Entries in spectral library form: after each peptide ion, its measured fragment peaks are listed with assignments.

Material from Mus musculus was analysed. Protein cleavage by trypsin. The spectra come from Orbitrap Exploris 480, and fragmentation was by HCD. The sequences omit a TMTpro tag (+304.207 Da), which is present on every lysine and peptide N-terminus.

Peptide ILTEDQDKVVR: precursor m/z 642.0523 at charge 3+
101.072   8 "immonium Q", 102.056   11 "immonium E", 110.072   25
112.087   8 "immonium R-NH3", 136.076   15, 144.079   6
146.060   9, 150.099   7, 151.096   8
158.093   12 "y1-NH3", 173.150   6, 174.055   20
175.120   100 "y1", 230.171   38, 233.181   13
235.119   8, 236.186   7, 257.162   8 "y2-NH3"
274.188   8 "y2", 276.167   61, 288.204   9
304.230   6, 305.215   44 "whole tag", 318.146   8
347.135   7, 373.257   10 "y3", 388.289   25
390.304   28 "a1", 403.284   31 "y4^2", 418.299   67 "b1"
419.259   11, 446.205   7, 451.321   11
516.314   6 "y6-NH3^2", 524.828   37 "y6^2", 531.385   35 "b2"
533.302   41, 548.375   16, 549.379   19
561.301   9, 582.342   17 "y7^2", 614.422   9 "b3-H2O"
632.434   13 "b3", 644.423   13, 646.387   12
648.435   17, 650.443   17, 697.386   8 "y9^2"
724.365   25, 753.928   18 "y10^2", 761.476   13 "b4"
762.451   6, 776.450   9 "b8^2", 788.537   6 "y4-NH3"
805.561   19 "y4", 837.450   16, 847.991   8
873.496   8, 875.503   11, 876.503   38 "b5"
881.508   10, 882.008   20, 882.509   29
884.013   24, 884.515   33, 885.016   44
887.512   14, 891.523   12, 892.524   21
893.530   22, 897.494   8, 965.512   12
1027.537   9, 1048.649   20 "y6", 1119.587   14 "b7"
1121.629   11, 1122.633   12, 1127.642   6
1136.611   6, 1163.675   11 "y7", 1212.650   7
1292.721   11 "y8", 1349.720   10, 1351.728   9
1352.729   9, 1393.766   28 "y9", 1506.850   35 "y10"
1540.855   6, 1584.843   7, 1585.844   10
1592.867   12, 1596.887   12, 1599.874   12
1601.872   34, 1603.870   26, 1608.882   6
1609.891   31, 1611.895   33, 1613.905   41
1615.906   25
Est. probability: 0.99

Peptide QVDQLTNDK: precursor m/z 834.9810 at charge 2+
101.072   5 "immonium Q", 112.088   7, 136.076   7
155.082   5, 158.093   7, 175.120   35
179.170   9, 216.099   3 "int. TN", 230.171   26
232.178   16, 233.181   37, 233.187   14
244.094   6 "int. DQ", 246.157   15, 248.195   2
255.146   5, 272.173   6, 305.214   51 "whole tag"
305.224   7, 318.146   4, 343.163   6 "int. VDQ"
376.289   3, 388.291   17, 389.184   5
389.252   17, 390.304   12, 404.285   7
405.281   19 "a1", 418.299   17, 429.279   8
433.274   71 "b1", 434.260   5, 450.322   6
451.322   77 "y1", 495.295   6, 504.349   11 "a2"
532.345   36 "b2", 537.232   9, 546.361   7
566.350   24 "y2", 574.334   3, 577.311   9
587.354   9, 590.352   2, 592.320   6
620.306   5, 646.373   5, 647.373   100 "b3"
660.429   2, 663.369   5 "y3-NH3", 664.400   11
680.395   30 "y3", 703.435   3, 747.437   15 "a4"
775.432   73 "b4", 775.472   2, 776.449   6
777.457   6, 781.443   46 "y4", 817.518   6
826.464   10 "prec-NH3^2", 844.426   5, 860.523   13 "a5"
875.449   5, 888.517   46 "b5", 891.472   15
892.476   25, 894.528   21 "y5", 929.492   5
945.538   3, 971.554   10 "b6-H2O", 975.495   6
976.495   10, 989.565   17 "b6", 1004.578   6 "y6-H2O"
1005.560   18 "y6-NH3", 1022.586   24 "y6", 1057.499   5
1103.607   13 "b7", 1113.556   5, 1114.560   5
1122.568   7, 1137.615   20 "y7", 1218.634   32 "b8"
1219.621   8, 1236.686   12 "y8", 1250.628   7
1275.634   4, 1346.677   6, 1348.678   2
1363.706   3, 1364.741   7, 1436.771   8
1464.763   2, 1489.808   9, 1490.792   22
1494.791   2, 1505.781   8, 1506.796   21
1507.810   70
Est. probability: 0.99

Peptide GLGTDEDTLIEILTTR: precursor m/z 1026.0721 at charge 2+
102.056   6 "immonium E", 110.072   35, 112.088   5 "immonium R-NH3"
115.087   5, 116.071   5, 120.081   17
136.076   29, 141.103   14, 158.093   7 "y1-NH3"
159.092   5, 169.098   36, 171.077   5
175.120   37 "y1", 183.150   40, 185.093   11
211.145   23, 213.088   17, 215.140   7
227.103   6, 229.119   6, 230.171   28
233.181   8, 243.135   6, 261.124   5
268.166   15, 276.167   6 "y2", 286.104   7
286.141   5, 305.215   22 "whole tag", 312.156   5
316.151   5, 326.172   50, 332.161   8
348.257   10, 362.236   19 "b1", 376.252   44
377.216   6 "y3", 383.194   43, 388.289   9
395.193   5, 413.204   13, 430.266   7
441.199   19, 447.326   6 "a2", 451.321   20
461.342   5, 475.322   15 "b2", 489.337   34
490.300   11 "y4", 514.252   9, 528.232   5
532.264   29, 532.343   6 "b3", 538.268   8
546.259   7, 547.276   9, 560.375   30
594.810   7, 603.385   28 "y5", 621.854   7
633.392   5 "b4", 661.424   10, 689.418   63
708.359   6, 732.428   9 "y6", 748.420   19 "b5"
802.503   28, 845.514   6 "y7", 859.525   100
877.465   5 "b6", 914.450   5, 944.614   13
958.596   7 "y8", 972.610   38, 973.613   42
992.491   15 "b7", 1004.056   8, 1015.618   8
1017.063   9 "prec-H2O^2", 1059.645   55 "y9", 1075.526   6 "b8-H2O"
1093.540   10 "b8", 1135.673   11, 1136.677   20
1174.671   12 "y10", 1206.622   12 "b9", 1285.702   6 "y11-H2O"
1303.714   29 "y11", 1319.708   5 "b10", 1418.744   7 "y12"
1448.753   8 "b11", 1519.787   5 "y13", 1576.811   11 "y14"
1689.894   5 "y15", 1871.976   5, 1875.984   6
1876.983   8, 1888.998   6, 1889.990   31
1894.002   27
Est. probability: 0.99

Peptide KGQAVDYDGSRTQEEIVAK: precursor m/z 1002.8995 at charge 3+
173.150   7, 230.171   54, 232.178   3
233.181   3, 248.195   3, 305.215   18 "whole tag"
388.289   9, 451.321   34 "y1", 497.323   3 "b4^2"
521.357   3, 522.359   37 "y2", 580.392   3
582.400   3, 604.370   6 "b6^2", 621.428   20 "y3"
659.313   3, 709.525   6 "a1", 734.513   11 "y4"
736.517   5, 737.520   31 "b1", 743.416   6 "b8^2"
752.430   2 "y11-H2O^2", 760.933   7, 761.435   100 "y11^2"
788.356   5, 794.541   6 "b2", 811.569   3
818.949   2 "y12^2", 863.557   9 "y5", 893.495   5 "b11^2"
894.606   3 "a3", 899.980   3, 900.481   43 "y13^2"
922.601   11 "b3", 957.995   5 "y14^2", 965.643   2 "a4"
978.575   2, 992.594   3 "y6", 993.641   9 "b4"
996.895   11 "prec-H2O^3", 1000.510   3, 1007.529   3 "y15^2"
1008.048   3 "b13^2", 1043.048   4 "y16^2", 1050.609   4
1052.616   5, 1058.574   3, 1071.546   3
1072.570   8 "b14^2", 1089.557   3, 1092.707   10 "b5"
1120.658   3 "y7", 1123.095   5, 1128.580   5 "b15-NH3^2"
1135.587   11 "y18^2", 1137.092   22 "b15^2", 1179.634   5
1193.634   13 "b16^2", 1206.731   6, 1207.734   44 "b6"
1221.707   5 "y8", 1229.169   3, 1243.167   17 "b17^2"
1278.685   13 "b18^2", 1287.693   5, 1292.696   4
1328.698   4, 1329.703   4, 1330.706   7
1349.719   4, 1351.739   8, 1359.730   3
1360.724   5, 1363.732   3, 1364.736   14
1366.743   19, 1370.799   3 "b7", 1380.253   4
1389.262   15, 1408.261   3, 1414.270   4
1416.272   8, 1422.781   11, 1423.279   22
1425.280   59, 1439.277   4, 1484.823   5
1485.825   40 "b8", 1521.862   27 "y11", 1642.828   7
1644.833   11, 1759.858   2, 1799.952   14 "y13"
1914.980   3 "y14", 2115.046   3, 2270.168   4 "y18"
2623.393   2, 2680.421   2, 2692.424   5
2696.440   7
Est. probability: 0.99

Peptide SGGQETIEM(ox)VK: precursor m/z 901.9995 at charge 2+
135.211   2, 175.120   7, 178.167   2
179.170   5, 230.171   9, 232.178   8
233.181   20, 233.187   6, 277.220   2
305.215   17 "whole tag", 343.210   2, 348.258   6
364.253   2 "a1", 376.289   2, 388.289   5
392.246   12 "b1", 418.301   2, 419.260   2
449.270   6 "b2", 450.320   5, 451.321   49 "y1"
506.292   6 "b3", 548.374   3, 550.391   16 "y2"
568.274   2, 592.413   4, 606.356   6 "a4"
609.388   1, 612.881   1, 633.429   23 "y3-CH4SO"
634.351   17 "b4", 664.346   2, 669.364   2
677.393   2, 697.428   8 "y3", 735.400   5 "a5"
744.462   4, 762.472   19 "y4-CH4SO", 763.394   23 "b5"
780.422   2, 788.392   1, 805.457   26
805.525   1, 820.417   5, 826.471   10 "y4"
826.984   6, 836.448   8 "a6", 846.434   9 "b6-H2O"
848.977   2, 860.993   7, 864.443   35 "b6"
869.499   8, 870.000   100 "prec-CH4SO^2", 875.556   12 "y5-CH4SO"
890.009   1, 892.993   2 "prec-H2O^2", 894.488   3
924.460   1, 933.499   2, 949.532   12 "a7"
959.516   9 "b7-H2O", 976.523   1, 976.605   9 "y6-CH4SO"
977.527   27 "b7", 1033.408   1, 1040.604   2 "y6"
1078.577   9 "a8", 1105.646   4 "y7-CH4SO", 1106.571   37 "b8"
1113.606   1, 1163.590   2, 1189.608   22 "b9-CH4SO"
1234.664   6, 1253.606   12 "b9", 1260.677   2
1274.644   2, 1288.675   16 "b10-CH4SO", 1305.696   1
1306.687   2, 1347.748   6 "y10-CH4SO", 1352.676   5 "b10"
1411.744   2 "y10", 1414.972   4, 1418.711   2
1434.781   9, 1506.810   6, 1509.836   1
1559.835   4, 1560.838   6, 1576.863   12
1577.854   39, 1578.852   55, 1582.867   6
1624.828   4, 1627.834   2, 1628.813   2
1640.850   2, 1641.851   9, 1642.848   15
1646.850   2
Est. probability: 0.99

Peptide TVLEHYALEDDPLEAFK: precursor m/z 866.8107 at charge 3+
102.056   4 "immonium E", 110.072   84 "immonium H", 120.081   4 "immonium F"
136.076   11 "immonium Y", 157.134   2 "int. AL-CO", 175.120   3
179.170   2, 183.150   10 "int. PL-CO", 185.129   2 "int. AL"
196.061   2, 207.113   2 "int. YA-CO", 211.145   7 "int. PL"
215.139   2 "int. LE-CO", 221.104   2, 230.171   7
232.177   4, 233.181   8, 235.108   4 "int. YA"
243.135   5 "int. LE", 249.099   2 "int. EH-H2O", 267.109   5 "int. EH"
273.135   3 "int. HY-CO", 301.130   5 "int. HY", 305.215   10 "whole tag"
314.172   2 "int. ALE", 340.187   6 "int. PLE", 348.257   2
354.157   3, 372.168   3 "int. HYA", 376.252   6
388.288   5, 406.263   8 "b1", 411.225   5 "int. PLEA"
419.761   2, 428.766   12, 430.174   2 "int. EHY"
433.758   3 "b5-H2O^2", 442.262   4, 442.763   100 "b5^2"
450.318   2, 451.321   39 "y1", 461.306   2
463.285   3, 473.189   2 "int. LEDD", 487.321   2 "b2-H2O"
505.332   17 "b2", 510.298   13, 524.295   35 "b6^2"
545.817   2, 550.809   2 "b7-H2O^2", 559.814   44 "b7^2"
564.407   2, 576.371   2, 590.422   2 "a3"
594.858   2, 598.391   28 "y2", 614.295   2
616.356   7 "b8^2", 618.417   24 "b3", 635.444   3
669.428   31 "y3", 680.878   4 "b9^2", 694.898   5
705.414   6, 719.465   6 "a4", 738.393   4 "b10^2"
746.457   4, 747.461   98 "b4", 776.453   4
780.461   5 "y4-H2O", 786.900   4 "b11-H2O^2", 795.906   15 "b11^2"
798.471   18 "y4", 816.800   3, 844.353   2
844.429   3 "b12^2", 845.478   14, 847.489   6
856.524   6 "a5", 884.520   18 "b5", 894.978   3
911.557   5 "y5", 960.573   3, 1008.609   23 "y6"
1019.590   2 "a6", 1042.557   2, 1047.585   5 "b6"
1118.621   4 "b7", 1123.636   3 "y7", 1146.637   4
1173.637   2, 1178.637   3, 1187.145   6
1187.644   13, 1219.643   3, 1227.648   2
1228.652   2, 1238.663   2 "y8", 1575.866   2
1590.798   2 "b11"
Est. probability: 0.99